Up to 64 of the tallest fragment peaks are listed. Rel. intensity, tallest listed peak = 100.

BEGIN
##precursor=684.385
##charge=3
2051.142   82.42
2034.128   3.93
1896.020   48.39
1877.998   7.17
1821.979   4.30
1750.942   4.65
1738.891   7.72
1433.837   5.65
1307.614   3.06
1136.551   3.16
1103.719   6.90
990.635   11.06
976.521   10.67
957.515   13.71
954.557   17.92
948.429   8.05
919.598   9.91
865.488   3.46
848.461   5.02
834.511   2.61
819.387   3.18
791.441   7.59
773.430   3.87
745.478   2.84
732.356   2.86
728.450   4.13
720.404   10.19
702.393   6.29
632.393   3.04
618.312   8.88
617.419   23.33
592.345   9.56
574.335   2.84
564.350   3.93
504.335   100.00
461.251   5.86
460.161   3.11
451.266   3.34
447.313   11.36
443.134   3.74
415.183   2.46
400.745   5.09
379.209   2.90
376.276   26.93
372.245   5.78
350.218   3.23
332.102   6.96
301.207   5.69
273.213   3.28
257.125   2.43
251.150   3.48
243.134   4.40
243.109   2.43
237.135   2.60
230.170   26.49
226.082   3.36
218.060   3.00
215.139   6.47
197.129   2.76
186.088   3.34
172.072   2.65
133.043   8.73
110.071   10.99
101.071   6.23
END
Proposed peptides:
- (tmt)-AAMDNSEIAGEK(tmt)K(tmt) (confidence 99%)
Molecular formula: C79[13C]12H154N19[15N]3O28S
Monoisotopic mass: 2050.1337 Da
Bond coverage: 9 of 12
Organism: Homo sapiens
Precursor neutral mass: 2050.133 Da
Explained peaks: {"376.276": "y1", "919.598": "y4", "990.635": "y5", "1103.719": "y6", "1433.837": "y9", "1750.942": "y12", "301.207": "b1", "372.245": "b2", "618.312": "b4", "732.356": "b5", "819.387": "b6", "948.429": "b7", "273.213": "a1", "2051.142": "prec", "230.170": "cleaved tag"}

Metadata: The sample derives from Homo sapiens. Conditions of this sample: material: esophageal biopsy; multiplexed: Barrett's esophagus, paired adjacent normal and non-Barrett's control biopsies. Proteins were cut into peptides with trypsin. The instrument in this experiment was Q Exactive HF-X. Fragment peaks have been charge-reduced to 1+ wherever their charge could be determined.